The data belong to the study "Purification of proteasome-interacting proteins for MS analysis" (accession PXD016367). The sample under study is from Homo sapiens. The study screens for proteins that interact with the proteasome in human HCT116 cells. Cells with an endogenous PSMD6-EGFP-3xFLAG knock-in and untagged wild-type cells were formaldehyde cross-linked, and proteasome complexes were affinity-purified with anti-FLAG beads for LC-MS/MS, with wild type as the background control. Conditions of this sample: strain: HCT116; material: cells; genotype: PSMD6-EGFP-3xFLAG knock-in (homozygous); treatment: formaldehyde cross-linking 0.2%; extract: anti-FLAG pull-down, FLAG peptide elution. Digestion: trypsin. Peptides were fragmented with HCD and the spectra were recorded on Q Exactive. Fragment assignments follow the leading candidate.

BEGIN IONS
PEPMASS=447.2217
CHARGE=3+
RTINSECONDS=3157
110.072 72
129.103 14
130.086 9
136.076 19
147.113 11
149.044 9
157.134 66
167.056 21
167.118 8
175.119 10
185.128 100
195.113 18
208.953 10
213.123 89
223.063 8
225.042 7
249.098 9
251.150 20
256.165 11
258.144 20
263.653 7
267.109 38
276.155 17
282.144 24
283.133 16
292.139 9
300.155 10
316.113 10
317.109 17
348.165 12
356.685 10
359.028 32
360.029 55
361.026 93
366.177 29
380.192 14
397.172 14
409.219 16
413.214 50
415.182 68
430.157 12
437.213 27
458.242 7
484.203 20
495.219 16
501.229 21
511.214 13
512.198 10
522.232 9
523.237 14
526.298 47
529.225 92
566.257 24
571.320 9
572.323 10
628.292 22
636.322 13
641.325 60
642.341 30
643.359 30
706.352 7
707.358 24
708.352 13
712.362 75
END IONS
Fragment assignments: H immonium (110.072), y1-H2O (129.103), y1-NH3 (130.086), y1 (147.113), a2 (185.128), b2-H2O (195.113), b2 (213.123), internal HE-H2O (249.098), internal LH (251.150), y2-H2O (258.144), y4(2+) (263.653), internal HE (267.109), y2 (276.155), b3-H2O (282.144), b3 (300.155), internal SDN (317.109), y6(2+) (356.685), internal DLH (366.177), internal LHE (380.192), b4-H2O (397.172), y3 (413.214), b4 (415.182), internal ADLH (437.213), internal DLHE (495.219), a5 (501.229), b5-H2O (511.214), b5-NH3 (512.198), y4 (526.298), b5 (529.225), b6 (628.292), y5 (641.325), y6 (712.362)
Rank 1: (+26.02)-VSSDNVADLHEK - 90%
Calculated monoisotopic mass: 1338.6416 Da; Cleavages seen: 10 of 11; Source protein: Proteasome subunit beta type-5 (PSMB5, P28074); Position in protein: 246-257; Taxon: Homo sapiens